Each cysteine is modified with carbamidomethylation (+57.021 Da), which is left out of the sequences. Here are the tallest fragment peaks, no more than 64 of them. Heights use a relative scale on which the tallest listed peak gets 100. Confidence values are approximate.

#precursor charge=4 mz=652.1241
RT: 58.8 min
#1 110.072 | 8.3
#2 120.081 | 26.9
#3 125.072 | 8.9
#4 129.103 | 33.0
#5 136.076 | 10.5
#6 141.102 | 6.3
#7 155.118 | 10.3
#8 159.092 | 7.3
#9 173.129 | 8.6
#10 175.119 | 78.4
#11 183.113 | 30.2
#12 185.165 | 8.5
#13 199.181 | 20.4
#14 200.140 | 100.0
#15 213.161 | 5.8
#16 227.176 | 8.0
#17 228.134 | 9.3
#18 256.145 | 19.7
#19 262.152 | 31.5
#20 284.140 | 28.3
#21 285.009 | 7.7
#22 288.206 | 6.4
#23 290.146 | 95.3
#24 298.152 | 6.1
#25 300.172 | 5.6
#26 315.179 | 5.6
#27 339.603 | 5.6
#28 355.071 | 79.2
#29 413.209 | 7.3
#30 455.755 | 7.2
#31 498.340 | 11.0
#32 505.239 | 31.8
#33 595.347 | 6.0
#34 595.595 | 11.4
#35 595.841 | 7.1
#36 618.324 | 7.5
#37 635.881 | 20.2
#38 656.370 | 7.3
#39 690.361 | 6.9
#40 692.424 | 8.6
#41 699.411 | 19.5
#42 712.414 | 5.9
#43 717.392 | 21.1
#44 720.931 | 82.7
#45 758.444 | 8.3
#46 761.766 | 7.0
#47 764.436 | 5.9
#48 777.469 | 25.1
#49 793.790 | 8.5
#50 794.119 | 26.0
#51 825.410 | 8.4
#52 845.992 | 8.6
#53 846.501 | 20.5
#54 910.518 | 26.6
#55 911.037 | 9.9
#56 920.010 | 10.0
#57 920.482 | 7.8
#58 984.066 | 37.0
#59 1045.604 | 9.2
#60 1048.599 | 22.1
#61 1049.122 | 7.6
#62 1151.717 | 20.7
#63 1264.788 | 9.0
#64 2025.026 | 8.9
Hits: {"NLPWKFEHIGIGLLSLLLRDDR": 0.90}
Molecular formula: C121H193N33O31; Calculated monoisotopic mass: 2604.4540 Da; Precursor mass error: +5.1 ppm; Matched intensity: 52%; Organism: Homo sapiens; Residues whose order the peaks leave open: N1-L2, P3-K5, G12-D20
What each peak is: Imm-H 110.072; Imm-F 120.081; Imm-W 159.092; y1 175.119; internal-LL-CO 199.181; a2 200.140; internal-LL 227.176; b2 228.134; internal-PW-CO 256.145; internal-PW 284.140; y2 290.146; internal-WK 315.179; y11 2+ 635.881; y17 3+ 656.370; y12 2+ 692.424; y13-NH3 2+ 712.414; y13 2+ 720.931; y14 2+ 777.469; y15 2+ 845.992; y16 2+ 910.518; y17 2+ 984.066

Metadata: Sample: Homo sapiens. The protease here was trypsin. Fragmented using HCD.